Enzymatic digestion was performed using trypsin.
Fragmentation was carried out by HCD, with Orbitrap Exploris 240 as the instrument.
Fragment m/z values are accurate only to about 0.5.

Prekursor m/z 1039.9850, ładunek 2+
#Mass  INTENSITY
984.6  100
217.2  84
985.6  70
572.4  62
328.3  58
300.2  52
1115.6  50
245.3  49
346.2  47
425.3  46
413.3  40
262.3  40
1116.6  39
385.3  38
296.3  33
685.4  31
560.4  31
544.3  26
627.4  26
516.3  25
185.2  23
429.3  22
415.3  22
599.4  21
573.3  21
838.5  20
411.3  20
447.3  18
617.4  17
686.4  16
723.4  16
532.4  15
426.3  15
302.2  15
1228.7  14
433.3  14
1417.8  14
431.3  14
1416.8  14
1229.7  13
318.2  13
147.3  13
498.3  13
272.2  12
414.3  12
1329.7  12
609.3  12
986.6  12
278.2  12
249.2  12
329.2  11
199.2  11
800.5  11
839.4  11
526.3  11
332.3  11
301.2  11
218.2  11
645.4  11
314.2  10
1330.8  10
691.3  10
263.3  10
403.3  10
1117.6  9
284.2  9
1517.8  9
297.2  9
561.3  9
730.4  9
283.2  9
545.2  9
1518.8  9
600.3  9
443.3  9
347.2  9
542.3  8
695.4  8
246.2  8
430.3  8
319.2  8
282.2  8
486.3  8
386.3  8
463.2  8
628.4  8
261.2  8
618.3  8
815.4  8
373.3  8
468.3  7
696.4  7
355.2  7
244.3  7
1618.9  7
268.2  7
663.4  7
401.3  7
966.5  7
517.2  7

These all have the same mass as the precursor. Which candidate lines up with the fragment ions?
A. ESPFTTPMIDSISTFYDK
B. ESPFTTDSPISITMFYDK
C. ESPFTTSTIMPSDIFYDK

C fits best.

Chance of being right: 99%
Fragment ions: 147.3 [y(1)], 199.2 [b(2)-H2O], 217.2 [b(2)], 244.3 [y(2)-H2O], 262.3 [y(2)], 296.3 [b(3)-H2O], 314.2 [b(3)], 425.3 [y(3)], 426.3 [y(3) isotope], 433.3 [a(4)], 443.3 [b(4)-H2O], 544.3 [b(5)-H2O], 545.2 [b(5)-H2O isotope], 572.4 [y(4)], 573.3 [y(4) isotope], 645.4 [b(6)-H2O], 663.4 [b(6)], 685.4 [y(5)], 686.4 [y(5) isotope], 800.5 [y(6)], 984.6 [y(8)], 985.6 [y(8) isotope], 1115.6 [y(9)], 1116.6 [y(9) isotope], 1228.7 [y(10)], 1229.7 [y(10) isotope], 1329.7 [y(11)], 1330.8 [y(11) isotope], 1416.8 [y(12)], 1417.8 [y(12) isotope], 1517.8 [y(13)], 1518.8 [y(13) isotope], 1618.9 [y(14)]